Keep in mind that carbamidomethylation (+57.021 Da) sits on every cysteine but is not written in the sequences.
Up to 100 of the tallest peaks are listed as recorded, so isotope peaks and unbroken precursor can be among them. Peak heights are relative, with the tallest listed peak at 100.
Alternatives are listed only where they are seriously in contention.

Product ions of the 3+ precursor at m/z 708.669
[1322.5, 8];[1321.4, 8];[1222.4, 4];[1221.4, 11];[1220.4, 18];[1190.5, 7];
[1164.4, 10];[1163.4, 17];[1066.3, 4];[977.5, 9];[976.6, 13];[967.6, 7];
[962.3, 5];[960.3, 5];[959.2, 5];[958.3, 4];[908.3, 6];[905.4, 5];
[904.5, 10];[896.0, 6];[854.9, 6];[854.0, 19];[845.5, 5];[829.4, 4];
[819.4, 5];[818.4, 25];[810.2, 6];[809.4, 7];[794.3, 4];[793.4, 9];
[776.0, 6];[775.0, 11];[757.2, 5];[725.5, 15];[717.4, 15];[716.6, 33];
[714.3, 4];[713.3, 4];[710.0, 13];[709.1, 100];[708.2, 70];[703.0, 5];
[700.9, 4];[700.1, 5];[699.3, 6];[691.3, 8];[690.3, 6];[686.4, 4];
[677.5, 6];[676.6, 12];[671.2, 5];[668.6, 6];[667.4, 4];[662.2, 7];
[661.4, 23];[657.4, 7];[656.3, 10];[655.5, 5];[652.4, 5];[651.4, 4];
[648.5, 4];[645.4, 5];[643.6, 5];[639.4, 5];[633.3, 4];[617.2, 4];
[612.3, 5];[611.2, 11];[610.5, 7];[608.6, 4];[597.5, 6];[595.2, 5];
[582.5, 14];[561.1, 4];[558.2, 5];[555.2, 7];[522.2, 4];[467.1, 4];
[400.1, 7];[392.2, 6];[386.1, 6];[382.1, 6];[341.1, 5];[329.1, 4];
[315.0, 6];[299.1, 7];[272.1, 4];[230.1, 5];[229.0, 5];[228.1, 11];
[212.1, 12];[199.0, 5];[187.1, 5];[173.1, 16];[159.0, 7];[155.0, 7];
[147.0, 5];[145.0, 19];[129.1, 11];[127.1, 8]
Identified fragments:
y1+ 147.0
y4+ 392.2
y5+ 555.2
y6+ 656.3
y7+ 793.4
y8+ 908.3
y10+ 1066.3
y11+ 1163.4
y11++ 582.5
y12++ 611.2
y13++ 661.4
y14++ 725.5
y15++ 775.0
y16++ 818.4
y17++ 854.0
y20++ 976.6
b2+ 173.1
y1-H2O+ 129.1
b3-H2O+ 212.1
b4-H2O+ 299.1
a2+ 145.0
b10+ or y18++ 904.5
prec-H2O+++ 703.0
y7+ iso1 794.3
y11+ iso1 1164.4
Assignment: ATGSTASVQTGPSADHTYGTSK [99%]
Mods: none
Theoretical neutral mass: 2122.9767 Da
Cleavages seen: 15 of 21
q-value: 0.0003
Protein: MAM and LDL-receptor class A domain-containing protein 1-like (A0A913XHN7)
Position in protein: 1015-1036
Organism: Exaiptasia diaphana
Measured neutral mass: 2122.985 Da

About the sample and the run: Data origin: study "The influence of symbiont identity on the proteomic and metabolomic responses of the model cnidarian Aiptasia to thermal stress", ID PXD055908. Sample: Exaiptasia diaphana. Proteins were cut into peptides with trypsin. Spectra from Orbitrap Fusion Lumos, fragmentation method HCD. Fragment m/z values are accurate only to about 0.5.